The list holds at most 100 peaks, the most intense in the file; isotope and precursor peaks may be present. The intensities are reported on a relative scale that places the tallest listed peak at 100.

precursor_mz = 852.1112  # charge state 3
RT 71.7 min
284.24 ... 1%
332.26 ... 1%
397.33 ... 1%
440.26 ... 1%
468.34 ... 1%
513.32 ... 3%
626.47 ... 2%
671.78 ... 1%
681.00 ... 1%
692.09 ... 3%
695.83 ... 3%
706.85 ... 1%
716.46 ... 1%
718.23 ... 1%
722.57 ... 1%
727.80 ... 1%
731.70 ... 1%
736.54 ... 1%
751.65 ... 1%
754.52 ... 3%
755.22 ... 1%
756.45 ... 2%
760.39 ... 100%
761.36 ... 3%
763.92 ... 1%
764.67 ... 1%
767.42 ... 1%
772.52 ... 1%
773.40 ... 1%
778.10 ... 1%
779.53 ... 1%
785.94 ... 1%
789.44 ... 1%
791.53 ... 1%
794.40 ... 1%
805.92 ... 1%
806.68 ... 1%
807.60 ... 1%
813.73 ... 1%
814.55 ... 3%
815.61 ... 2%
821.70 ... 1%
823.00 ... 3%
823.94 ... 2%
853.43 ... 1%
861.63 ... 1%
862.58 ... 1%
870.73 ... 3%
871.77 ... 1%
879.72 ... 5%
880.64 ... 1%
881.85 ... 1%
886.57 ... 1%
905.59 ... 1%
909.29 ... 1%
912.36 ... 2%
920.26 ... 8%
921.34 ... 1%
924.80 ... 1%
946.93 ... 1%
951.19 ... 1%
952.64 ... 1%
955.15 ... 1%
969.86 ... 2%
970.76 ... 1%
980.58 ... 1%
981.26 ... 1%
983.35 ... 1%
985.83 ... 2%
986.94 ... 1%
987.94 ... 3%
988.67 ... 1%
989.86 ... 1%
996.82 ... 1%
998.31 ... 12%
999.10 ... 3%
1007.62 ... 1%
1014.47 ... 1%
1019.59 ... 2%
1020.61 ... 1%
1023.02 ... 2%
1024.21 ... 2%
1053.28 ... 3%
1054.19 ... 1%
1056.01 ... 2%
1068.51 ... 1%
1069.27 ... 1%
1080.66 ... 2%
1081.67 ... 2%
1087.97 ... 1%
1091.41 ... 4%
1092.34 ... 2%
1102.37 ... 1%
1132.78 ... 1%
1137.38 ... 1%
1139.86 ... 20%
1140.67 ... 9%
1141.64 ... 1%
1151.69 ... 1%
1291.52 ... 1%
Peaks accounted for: y11 2+ at 692.09, y14 2+ +EVE at 870.73, y15 2+ +V at 920.26, y16 2+ +V at 969.86, y17 2+ +G at 998.31, y18 2+ +W at 1091.41, y19 2+ +P at 1139.86, y19 3+ at 760.39, y20 3+ +Y at 814.55
Proposed sequence: LYPWGVVEVENPEHNDFLKLR
Chance of being right: 0.90
Alternatives: none
Formula: C119H176N30O33 | Precursor mass error: +4.0 ppm | Intensity explained: 57% | Bonds covered: 8 of 20 | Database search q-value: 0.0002 | Observed mass: 2553.312 Da | Order not shown by the fragments: E8-E10, N11-R21

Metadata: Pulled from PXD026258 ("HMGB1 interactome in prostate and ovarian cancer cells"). The sample comes from Homo sapiens. Conditions of this sample: material: cancer cells. Cleavage enzyme: trypsin. How were the spectra acquired? On LTQ Orbitrap Velos, using CID. Expect fragment mass errors of up to 0.5 m/z.